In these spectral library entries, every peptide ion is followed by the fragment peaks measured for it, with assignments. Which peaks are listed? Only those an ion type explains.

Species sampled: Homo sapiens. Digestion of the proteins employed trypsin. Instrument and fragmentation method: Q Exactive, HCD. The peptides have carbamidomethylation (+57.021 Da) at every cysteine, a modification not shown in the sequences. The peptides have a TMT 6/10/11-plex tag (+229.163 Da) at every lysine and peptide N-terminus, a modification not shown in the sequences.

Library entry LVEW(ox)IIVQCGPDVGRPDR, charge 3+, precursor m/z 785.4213
175.1190 72 y1
213.0874 8 int(PD)
228.1344 8 int(VQ)
230.1705 42 cleaved tag
313.1981 7 int(VGR)
315.2602 12 a1
343.2558 21 b1
350.1990 57 y6^2+
387.1997 21 y3
431.1941 8 int(VEW(ox))
442.3243 25 b2
525.2792 23 int(PDVGR)
571.3681 93 b3
583.2960 11 y5-NH3
681.3805 11 y6-H2O
773.4435 100 b4
779.7510 9 p-NH3^3+
858.5312 12 a5
886.5286 53 b5
894.4462 9 y8-NH3
951.4669 7 y9-NH3
999.6116 28 b6
1098.6802 11 b7
1338.6356 8 y12-NH3
ID confidence: 0.90